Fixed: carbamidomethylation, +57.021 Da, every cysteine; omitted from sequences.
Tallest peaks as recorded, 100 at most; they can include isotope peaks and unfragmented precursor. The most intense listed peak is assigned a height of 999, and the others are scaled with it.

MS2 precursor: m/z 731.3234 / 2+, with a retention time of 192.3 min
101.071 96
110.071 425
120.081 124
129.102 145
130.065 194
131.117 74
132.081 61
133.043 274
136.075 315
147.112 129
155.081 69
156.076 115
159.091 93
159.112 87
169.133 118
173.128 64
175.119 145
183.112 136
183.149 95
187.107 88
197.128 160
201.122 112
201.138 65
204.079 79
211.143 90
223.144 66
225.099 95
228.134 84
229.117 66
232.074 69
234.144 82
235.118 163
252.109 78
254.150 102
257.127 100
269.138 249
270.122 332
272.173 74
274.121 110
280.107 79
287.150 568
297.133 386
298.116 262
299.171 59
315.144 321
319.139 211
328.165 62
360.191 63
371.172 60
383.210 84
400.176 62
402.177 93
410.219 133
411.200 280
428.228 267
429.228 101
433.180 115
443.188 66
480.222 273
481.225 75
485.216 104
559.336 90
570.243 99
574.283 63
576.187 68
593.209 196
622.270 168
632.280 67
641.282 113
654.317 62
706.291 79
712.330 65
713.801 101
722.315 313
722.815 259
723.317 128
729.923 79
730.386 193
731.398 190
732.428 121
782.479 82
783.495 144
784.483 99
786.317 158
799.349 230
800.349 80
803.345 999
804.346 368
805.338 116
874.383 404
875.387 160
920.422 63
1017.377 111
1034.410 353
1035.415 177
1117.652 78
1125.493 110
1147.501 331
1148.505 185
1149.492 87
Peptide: QWLCAPLCNHY - 0.99
Modifications: only the fixed ones | Molecular formula: C65H92N18O17S2 | Monoisotopic mass: 1460.6329 Da | Share of listed intensity explained: 61% | Bonds covered: 8 of 10 | Protein: DNA mismatch repair protein Msh6 (MSH6, P52701) | Position in protein: 776-786 | Neutral mass: 1460.632 Da
Labelled peaks:
| m/z | ion |
|---|---|
| 319.14 | y(2) +HY |
| 433.18 | y(3) +N |
| 593.21 | y(4) +C |
| 706.29 | y(5) +L |
| 803.35 | y(6) +P |
| 402.18 | y(6)^2 |
| 874.38 | y(7) +A |
| 1034.41 | y(8) +C |
| 1147.50 | y(9) +L |
| 315.14 | b(2) +QW |
| 428.23 | b(3) +L |
| 576.19 | y(4)-NH3 |
| 786.32 | y(6)-NH3 |
| 1017.38 | y(8)-NH3 |
| 297.13 | b(2)-H2O |
| 298.12 | b(2)-NH3 |
| 410.22 | b(3)-H2O |
| 411.20 | b(3)-NH3 |
| 570.24 | b(4)-H2O |
| 641.28 | b(5)-H2O |
| 1125.49 | b(9)-H2O |
| 101.07 | a(1) |
| 287.15 | a(2) |
| 722.32 | prec-H2O^2 |
| 183.15 | internal-PL-CO |
| 204.08 | internal-CA-CO |
| 211.14 | internal-PL |
| 232.07 | internal-CA |
| 252.11 | internal-NH |
| 274.12 | internal-LC |
| 371.17 | internal-PLC |
| 485.22 | internal-PLCN |
| 622.27 | internal-PLCNH |
| 110.07 | H immonium |
| 133.04 | C(cam) immonium |
| 136.08 | Y immonium |
| 159.09 | W immonium |
| 429.23 | b(3) 13C |
| 722.82 | prec-H2O^2 13C |
| 723.32 | prec-H2O^2 13C2 |
| 804.35 | y(6) 13C |
| 875.39 | y(7) 13C |
| 1035.42 | y(8) 13C |
| 1148.51 | y(9) 13C |

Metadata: The sample was prepared from Homo sapiens. The sample: strain: K562; treatment: none (nuclear proteome); extract: nuclear extract, FASP digest; method: label-free, SAX fractionation; fraction: SAX pH 11. Fragmentation type: HCD.